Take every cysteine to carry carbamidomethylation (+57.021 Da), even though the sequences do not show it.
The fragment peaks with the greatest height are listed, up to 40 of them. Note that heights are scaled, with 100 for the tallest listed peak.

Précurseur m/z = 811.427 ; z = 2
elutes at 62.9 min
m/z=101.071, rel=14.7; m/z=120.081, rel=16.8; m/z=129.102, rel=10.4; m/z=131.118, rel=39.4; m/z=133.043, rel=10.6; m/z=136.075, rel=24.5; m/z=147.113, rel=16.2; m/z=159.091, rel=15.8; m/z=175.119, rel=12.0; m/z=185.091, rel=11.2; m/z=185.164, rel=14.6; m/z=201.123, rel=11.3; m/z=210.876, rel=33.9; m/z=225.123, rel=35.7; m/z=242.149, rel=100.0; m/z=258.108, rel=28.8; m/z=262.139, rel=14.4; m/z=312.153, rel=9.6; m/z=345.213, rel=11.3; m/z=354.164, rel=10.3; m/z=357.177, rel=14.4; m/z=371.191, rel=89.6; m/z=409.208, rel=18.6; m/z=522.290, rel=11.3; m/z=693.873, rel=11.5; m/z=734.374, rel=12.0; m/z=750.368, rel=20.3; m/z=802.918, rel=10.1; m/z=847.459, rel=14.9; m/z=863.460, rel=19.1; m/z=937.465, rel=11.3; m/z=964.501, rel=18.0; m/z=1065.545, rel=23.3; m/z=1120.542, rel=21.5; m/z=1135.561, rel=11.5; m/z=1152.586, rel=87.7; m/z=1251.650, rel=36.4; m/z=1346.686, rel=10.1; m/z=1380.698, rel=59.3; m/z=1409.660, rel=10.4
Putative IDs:
1. IQEVSTTLNNIFDK: firm
Explained intensity: 69%
Cleavages seen: 11 of 13
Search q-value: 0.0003
Precursor neutral mass: 1620.839 Da
Ion assignments: 242.149 b2 | 371.191 b3 | 1152.586 y10 | 1380.698 y12 | 1251.650 y11 | 225.123 b2-17 | 258.108 int QE | 1065.545 y9 | 750.368 y6 | 863.460 y7 | 409.208 y3 | 964.501 y8 | 120.081 Imm-F | 147.113 y1 | 101.071 Imm-Q | 357.177 int QEV | 262.139 y2 | 1135.561 y10-17 | 522.290 y4 | 129.102 y1-18 | 354.164 b3-17

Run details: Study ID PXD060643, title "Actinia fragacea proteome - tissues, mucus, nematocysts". Organism(s): Actinia fragacea. Experimental condition: material: nematocysts; extract: SDT buffer protein extract, trypsin digest. Protein cleavage by trypsin. Analysis was carried out on Q Exactive HF.